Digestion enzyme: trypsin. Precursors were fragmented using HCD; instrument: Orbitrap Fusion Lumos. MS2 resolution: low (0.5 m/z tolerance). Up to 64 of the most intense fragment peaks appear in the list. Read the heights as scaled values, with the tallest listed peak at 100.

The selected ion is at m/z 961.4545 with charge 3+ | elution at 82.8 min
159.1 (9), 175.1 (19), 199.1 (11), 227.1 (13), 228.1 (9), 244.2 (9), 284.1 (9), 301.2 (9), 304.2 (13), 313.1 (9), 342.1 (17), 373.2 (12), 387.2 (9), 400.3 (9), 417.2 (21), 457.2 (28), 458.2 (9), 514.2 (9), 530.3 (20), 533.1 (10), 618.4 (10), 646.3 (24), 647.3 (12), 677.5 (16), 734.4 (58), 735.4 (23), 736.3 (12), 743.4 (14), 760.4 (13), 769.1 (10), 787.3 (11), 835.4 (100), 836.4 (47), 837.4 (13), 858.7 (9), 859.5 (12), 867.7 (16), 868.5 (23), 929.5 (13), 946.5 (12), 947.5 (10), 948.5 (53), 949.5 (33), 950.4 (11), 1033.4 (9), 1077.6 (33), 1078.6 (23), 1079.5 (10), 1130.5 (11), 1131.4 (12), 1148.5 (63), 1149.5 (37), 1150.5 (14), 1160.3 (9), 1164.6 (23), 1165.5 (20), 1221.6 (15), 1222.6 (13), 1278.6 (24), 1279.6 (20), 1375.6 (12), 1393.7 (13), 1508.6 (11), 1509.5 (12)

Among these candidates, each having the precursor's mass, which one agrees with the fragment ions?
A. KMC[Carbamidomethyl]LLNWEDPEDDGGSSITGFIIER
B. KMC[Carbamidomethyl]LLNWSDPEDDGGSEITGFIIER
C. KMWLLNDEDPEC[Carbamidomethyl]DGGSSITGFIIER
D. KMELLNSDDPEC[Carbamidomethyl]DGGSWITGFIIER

B, that is, KMC[Carbamidomethyl]LLNWSDPEDDGGSEITGFIIER.

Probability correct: 0.99
Peak identities:
159.1  imm(W)
175.1  y1
304.2  y2
417.2  y3
530.3  y4
533.1  b4
646.3  b5
647.3  b5 13C
677.5  y5
734.4  y6
735.4  y6 13C
743.4  b6-NH3
760.4  b6
835.4  y7
836.4  y7 13C
929.5  b7-NH3
946.5  b7
948.5  y8
949.5  y8 13C
1033.4  b8
1077.6  y9
1078.6  y9 13C
1130.5  b9-H2O
1131.4  b9-NH3
1148.5  b9
1149.5  b9 13C
1164.6  y10
1165.5  y10 13C
1221.6  y11
1222.6  y11 13C
1278.6  y12
1279.6  y12 13C
1393.7  y13
1508.6  y14
1509.5  y14 13C